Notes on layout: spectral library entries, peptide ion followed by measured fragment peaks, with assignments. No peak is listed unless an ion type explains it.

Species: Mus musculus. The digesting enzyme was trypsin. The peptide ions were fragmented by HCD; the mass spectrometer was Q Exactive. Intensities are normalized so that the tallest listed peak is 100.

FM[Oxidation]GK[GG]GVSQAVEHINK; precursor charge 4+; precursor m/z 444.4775
[129.102,100](y1-H2O) [147.113,57](y1) [810.447,47](y7) [130.086,46](y1-NH3) [640.342,42](y5) [739.405,32](y6) [513.272,31](y9 2+) [461.244,30](y8-NH3 2+)
[295.112,30](b2) [405.724,26](y7 2+) [261.156,26](y2) [511.298,23](y4) [460.749,22](y8-H2O 2+) [374.239,19](y3) [287.134,16](SQA internal) [591.317,16](y11 2+)
Estimated probability: 99%

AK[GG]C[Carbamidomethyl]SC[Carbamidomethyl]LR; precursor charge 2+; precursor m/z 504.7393
[695.296,100](y5) [175.120,16](y1) [535.269,16](y4) [469.220,14](y6 2+) [448.233,5](y3) [86.097,4](imm(L/I)) [314.182,3](b2) [288.201,2](y2)
Estimated probability: 99%

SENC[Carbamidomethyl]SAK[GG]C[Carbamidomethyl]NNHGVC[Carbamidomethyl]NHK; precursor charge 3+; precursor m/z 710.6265
[820.363,100](y13 2+) [189.087,88](a2) [217.082,67](b2) [900.381,64](y14 2+) [957.398,45](y15 2+) [714.335,44](y6) [776.848,38](y12 2+) [741.327,37](y11 2+)
[811.851,32](y13-NH3 2+) [948.888,31](y15-NH3 2+) [620.257,28](y10 2+) [275.080,26](NC[Carbamidomethyl] internal) [331.125,22](b3) [851.392,21](y7) [891.869,19](y14-NH3 2+) [732.817,17](y11-NH3 2+)
[811.357,16](y13-H2O 2+) [704.950,16](parent-NH3 3+) [284.172,15](y2) [600.918,14](y14 3+ isotope) [558.245,14](y4) [600.586,9](y14 3+) [1079.481,8](y9) [611.746,8](y10-NH3 2+)
[638.602,7](y15 3+)
Estimated probability: 99%

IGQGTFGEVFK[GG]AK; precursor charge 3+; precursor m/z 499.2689
[607.357,100](y4) [120.081,87](imm(F)) [460.288,52](y3) [706.423,36](y5) [218.150,22](y2) [892.488,22](y7) [187.072,18](GE internal) [186.087,15](GQ internal)
[390.214,13](FK[GG] internal) [439.230,12](b5-H2O) [129.102,11](y1-H2O) [772.360,10](b8-H2O) [147.113,10](y1) [790.369,10](b8) [835.464,10](y6) [304.182,8](y4 2+)
[299.171,8](b3) [314.182,8](K[GG]A internal) [334.139,7](FGE internal) [643.318,7](b7-H2O) [171.113,7](b2) [461.247,7](FK[GG]A internal) [1039.551,6](y8) [169.060,6](GE-H2O internal)
[159.076,5](GT internal) [586.297,5](b6-H2O) [143.118,5](a2) [353.715,5](y5 2+) [874.472,5](y7-H2O) [205.097,5](FG internal) [654.344,5](y11-H2O 2+) [243.110,5](GQG internal)
Estimated probability: 99%

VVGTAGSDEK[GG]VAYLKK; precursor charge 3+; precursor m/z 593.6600
[171.149,100](a2) [790.919,74](y14 2+) [129.102,41](y1-H2O) [711.882,29](y12 2+) [199.144,28](b2) [676.368,27](y11 2+) [781.912,19](y14-H2O 2+) [147.113,16](y1)
[622.392,15](y5) [275.208,12](y2) [840.451,12](y15 2+) [388.291,11](y3) [136.076,10](imm(Y)) [762.411,10](y13 2+) [721.463,9](y6) [551.358,6](y4)
[130.086,5](y1-NH3) [1351.728,5](y11) [242.187,5](LK internal) [1207.671,5](y9) [647.850,5](y10 2+) [159.076,4](GT internal) [831.447,4](y15-H2O 2+)
Estimated probability: 99%